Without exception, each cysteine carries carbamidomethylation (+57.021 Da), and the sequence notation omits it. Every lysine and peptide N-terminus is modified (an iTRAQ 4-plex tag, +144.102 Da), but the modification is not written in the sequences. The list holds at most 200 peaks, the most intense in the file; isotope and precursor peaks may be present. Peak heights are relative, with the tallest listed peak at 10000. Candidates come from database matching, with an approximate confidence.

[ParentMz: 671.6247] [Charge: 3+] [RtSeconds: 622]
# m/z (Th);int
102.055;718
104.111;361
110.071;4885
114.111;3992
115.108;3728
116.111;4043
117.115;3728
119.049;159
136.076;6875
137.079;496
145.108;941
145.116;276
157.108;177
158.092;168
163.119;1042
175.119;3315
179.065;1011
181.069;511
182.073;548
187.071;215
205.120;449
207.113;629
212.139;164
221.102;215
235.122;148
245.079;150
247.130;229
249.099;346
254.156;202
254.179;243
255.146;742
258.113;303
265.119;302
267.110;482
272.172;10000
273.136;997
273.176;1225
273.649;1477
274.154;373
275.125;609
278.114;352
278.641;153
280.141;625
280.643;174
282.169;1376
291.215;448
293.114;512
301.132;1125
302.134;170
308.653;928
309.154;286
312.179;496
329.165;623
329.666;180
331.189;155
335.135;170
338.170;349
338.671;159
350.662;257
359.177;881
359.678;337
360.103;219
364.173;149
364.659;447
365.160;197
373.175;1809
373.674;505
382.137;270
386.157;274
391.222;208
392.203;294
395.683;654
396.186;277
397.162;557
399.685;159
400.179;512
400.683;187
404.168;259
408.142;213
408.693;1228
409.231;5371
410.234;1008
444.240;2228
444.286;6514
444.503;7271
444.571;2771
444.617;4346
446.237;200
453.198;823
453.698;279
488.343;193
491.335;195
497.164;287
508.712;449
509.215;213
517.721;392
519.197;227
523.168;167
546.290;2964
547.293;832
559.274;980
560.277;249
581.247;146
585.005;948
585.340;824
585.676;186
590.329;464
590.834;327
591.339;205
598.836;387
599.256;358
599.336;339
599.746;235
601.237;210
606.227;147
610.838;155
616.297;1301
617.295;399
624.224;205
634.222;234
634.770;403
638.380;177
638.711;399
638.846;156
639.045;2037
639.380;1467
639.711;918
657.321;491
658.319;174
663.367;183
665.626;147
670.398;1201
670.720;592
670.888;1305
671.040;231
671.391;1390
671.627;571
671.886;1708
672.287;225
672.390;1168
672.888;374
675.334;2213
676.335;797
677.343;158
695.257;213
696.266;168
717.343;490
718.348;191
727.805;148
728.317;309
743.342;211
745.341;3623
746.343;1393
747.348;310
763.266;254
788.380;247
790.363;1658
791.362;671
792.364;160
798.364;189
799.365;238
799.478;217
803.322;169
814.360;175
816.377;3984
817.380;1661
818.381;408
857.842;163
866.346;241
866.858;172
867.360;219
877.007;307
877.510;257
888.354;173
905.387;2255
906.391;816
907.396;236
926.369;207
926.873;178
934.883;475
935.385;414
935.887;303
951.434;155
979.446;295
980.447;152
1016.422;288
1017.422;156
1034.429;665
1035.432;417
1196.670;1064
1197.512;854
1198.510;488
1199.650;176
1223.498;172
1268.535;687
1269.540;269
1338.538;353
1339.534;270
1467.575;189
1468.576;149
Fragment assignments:
272.172 → y2+
136.076 → immonium Y
409.231 → y3+
110.071 → immonium H
116.111 → reporter
114.111 → reporter
816.377 → b6+
115.108 → reporter
117.115 → reporter
745.341 → b5+
175.119 → y1+
546.290 → y4+
905.387 → y7+
675.334 → y5+
373.175 → b5++
817.380 → b6+ isotope
790.363 → y6+
273.649 → y4++
746.343 → b5+ isotope
282.169 → b1+
616.297 → b4+
408.693 → b6++
273.176 → y2+ isotope
410.234 → y3+ isotope
559.274 → b3+
145.108 → cleaved tag
308.653 → b4++
547.293 → y4+ isotope
453.198 → y7++
906.391 → y7+ isotope
676.335 → y5+ isotope
255.146 → y2-NH3+
102.055 → immonium E
1268.535 → y10+
791.362 → y6+ isotope
1034.429 → y8+
395.683 → y6++
280.141 → b3++
329.165 → y5-H2O++
275.125 → int. HH
671.627 → p+++
293.114 → int. YE
400.179 → b6-NH3++
373.674 → b5++ isotope
137.079 → immonium Y isotope
657.321 → y5-H2O+
717.343 → a5+
267.110 → int. EH
205.120 → y3++
508.712 → y8-H2O++
364.659 → b5-NH3++
1035.432 → y8+ isotope
818.381 → b6+ 2nd isotope
634.770 → y10++
617.295 → b4+ isotope
517.721 → y8++
274.154 → y4++ isotope
599.256 → y9++
1338.538 → b10+
278.114 → int. YN
338.170 → y5++
249.099 → int. EH-H2O
747.348 → b5+ 2nd isotope
728.317 → b5-NH3+
265.119 → int. YE-CO
979.446 → b7+
392.203 → y3-NH3+
1016.422 → y8-H2O+
497.164 → int. DDEH
309.154 → b4++ isotope
453.698 → y7++ isotope
396.186 → y6++ isotope
386.157 → int. EHH-H2O
382.137 → int. DEH
1339.534 → b10+ isotope
1269.540 → y10+ isotope
404.168 → int. EHH
560.277 → b3+ isotope
788.380 → a6+
907.396 → y7+ 2nd isotope
247.130 → int. HH-CO
519.197 → int. DEHH
360.103 → int. EDD
187.071 → int. GE
408.142 → int. YED
509.215 → y8-H2O++ isotope
391.222 → y3-H2O+
365.160 → b5-NH3++ isotope
718.348 → a5+ isotope
798.364 → b6-H2O+
1467.575 → b11+
400.683 → b6-NH3++ isotope
329.666 → y5-H2O++ isotope
157.108 → y1-H2O+
658.319 → y5-H2O+ isotope
280.643 → b3++ isotope
888.354 → y7-NH3+
335.135 → int. YNG
158.092 → y1-NH3+
523.168 → int. YEDD
857.842 → y14-NH3++
792.364 → y6+ 2nd isotope
399.685 → b6-H2O++
338.671 → y5++ isotope
677.343 → y5+ 2nd isotope
1017.422 → y8-H2O+ isotope
980.447 → b7+ isotope
245.079 → int. ED
1468.576 → b11+ isotope
727.805 → y12++
665.626 → p-H2O+++
Plausible peptides:
* HYNGEAYEDDEHHPR	confident
Formula: C83[13C]3H117N26[15N]O30
Mass error: -0.4 ppm
Share of listed intensity explained: 64%
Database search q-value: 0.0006
Order not fixed by the main ion series: Y2-N3

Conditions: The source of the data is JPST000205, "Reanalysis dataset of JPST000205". Origin (species): Homo sapiens. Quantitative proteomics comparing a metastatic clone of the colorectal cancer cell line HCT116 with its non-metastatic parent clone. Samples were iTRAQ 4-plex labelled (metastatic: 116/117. Experimental condition: strain: HCT116; material: cells; health: colorectal cancer; itraq mix: metastatic clone (116, 117) vs non-metastatic parent clone (114, 115). Proteolytic enzyme: trypsin. Note that the instrument was LTQ Orbitrap Velos.